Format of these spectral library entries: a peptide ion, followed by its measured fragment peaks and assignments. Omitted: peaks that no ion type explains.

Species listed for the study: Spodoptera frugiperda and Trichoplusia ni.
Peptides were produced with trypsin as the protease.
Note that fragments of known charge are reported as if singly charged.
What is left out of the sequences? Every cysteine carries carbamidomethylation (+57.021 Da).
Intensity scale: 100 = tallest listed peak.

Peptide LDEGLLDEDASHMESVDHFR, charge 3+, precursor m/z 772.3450
110.072 45 imm. H
120.081 41 imm. F
175.119 52 y1
187.071 26 internal-EG
201.123 53 a2
229.118 81 b2
245.077 32 internal-DE
300.156 15 internal-EGL
302.098 63 internal-DEG
415.183 29 b4
459.247 100 y3
574.274 18 y4
760.374 35 y6
889.417 42 y7
1020.456 60 y8
1157.516 61 y9
1244.548 44 y10
1315.583 34 y11
1430.611 25 y12
1559.653 26 y13
1674.678 58 y14
1787.765 57 y15
Match probability: 0.99

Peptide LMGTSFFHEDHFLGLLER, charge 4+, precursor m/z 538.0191
110.072 48 imm. H
120.081 100 imm. F
131.081 11 internal-GT-CO
159.077 9 internal-GT
175.119 40 y1
207.113 8 internal-SF-CO
217.137 46 a2
235.106 9 internal-SF
245.130 7 b2
267.108 8 internal-HE
285.134 13 internal-FH
382.135 10 internal-HED
417.246 7 y3
587.350 58 y5
700.434 52 y6
847.503 24 y7
984.565 17 y8
1099.593 16 y9
1228.633 20 y10
1365.690 28 y11
1512.758 18 y12
1746.863 15 y14
Match probability: 0.99